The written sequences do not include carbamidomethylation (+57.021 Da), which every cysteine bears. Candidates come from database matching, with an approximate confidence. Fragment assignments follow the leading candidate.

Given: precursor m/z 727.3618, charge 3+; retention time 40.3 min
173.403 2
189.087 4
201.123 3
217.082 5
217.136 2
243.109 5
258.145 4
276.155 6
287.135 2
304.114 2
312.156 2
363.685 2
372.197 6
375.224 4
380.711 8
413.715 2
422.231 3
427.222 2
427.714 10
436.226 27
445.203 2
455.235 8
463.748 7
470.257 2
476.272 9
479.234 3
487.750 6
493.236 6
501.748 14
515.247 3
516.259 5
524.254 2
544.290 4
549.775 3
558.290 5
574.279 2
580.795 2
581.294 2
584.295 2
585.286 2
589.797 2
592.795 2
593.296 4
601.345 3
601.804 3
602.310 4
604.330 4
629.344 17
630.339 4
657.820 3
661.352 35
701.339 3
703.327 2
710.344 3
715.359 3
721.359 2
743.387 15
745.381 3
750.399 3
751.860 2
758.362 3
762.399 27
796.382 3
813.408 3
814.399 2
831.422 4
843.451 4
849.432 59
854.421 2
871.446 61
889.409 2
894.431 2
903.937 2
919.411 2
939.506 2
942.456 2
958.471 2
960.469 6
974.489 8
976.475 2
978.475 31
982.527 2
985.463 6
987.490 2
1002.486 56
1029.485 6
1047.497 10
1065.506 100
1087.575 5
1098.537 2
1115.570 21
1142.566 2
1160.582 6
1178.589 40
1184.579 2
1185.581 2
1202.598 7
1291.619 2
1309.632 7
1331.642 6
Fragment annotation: 276.155 [y2+ +EK], 375.224 [y3+ +V], 476.272 [y4+ +T], 604.330 [y5+ +Q], 661.352 [y6+ +G], 762.399 [y7+ +T], 849.432 [y8+ +S], 978.475 [y9+ +E], 1065.506 [y10+ +S], 1178.589 [y11+ +L], 589.797 [y11++], 1309.632 [y12+ +M], 516.259 [b4+], 629.344 [b5+ +L], 743.387 [b6+ +N], 372.197 [b6++], 871.446 [b7+ +Q], 436.226 [b7++], 1002.486 [b8+ +M], 501.748 [b8++], 1115.570 [b9+ +L], 558.290 [b9++], 1202.598 [b10+ +S], 601.804 [b10++], 1331.642 [b11+ +E], 258.145 [y2-H2O+], 831.422 [y8-H2O+], 960.469 [y9-H2O+], 1047.497 [y10-H2O+], 524.254 [y10-H2O++], 1160.582 [y11-H2O+], 580.795 [y11-H2O++], 1291.619 [y12-H2O+], 710.344 [y13-H2O++], 363.685 [b6-NH3++], 854.421 [b7-NH3+], 427.222 [b7-H2O++], 427.714 [b7-NH3++], 985.463 [b8-NH3+], 493.236 [b8-NH3++], 1098.537 [b9-NH3+], 549.775 [b9-NH3++], 1185.581 [b10-NH3+], 592.795 [b10-H2O++], 593.296 [b10-NH3++], 894.431 [b16-H2O++], 601.345 [a5+], 843.451 [a7+], 974.489 [a8+], 1087.575 [a9+], 721.359 [prec-H2O+++], 189.087 [int ST], 201.123 [int LS], 217.082 [int SE], 243.109 [int NQ], 287.135 [int TGQ], 304.114 [int SES], 581.294 [y11-H2O++ 13C], 602.310 [b10++ 13C]
Candidate: MRDLLNQMLSESTGQTVEK
ID confidence: high
Alternative assignments: nothing close
Molecular formula: C89H154N26O33S2
Calculated mass: 2179.0613 Da
Explained intensity: 85%
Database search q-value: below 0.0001
Species: Ferrimicrobium acidiphilum
Precursor neutral mass: 2179.064 Da
Order not shown by the fragments: M1-L4, E18-K19

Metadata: Species of origin: Ferrimicrobium acidiphilum DSM 19497. Sample details: strain: DSM 19497; material: cells. Enzyme: trypsin. MS2 spectra: HCD, acquired on Orbitrap Fusion.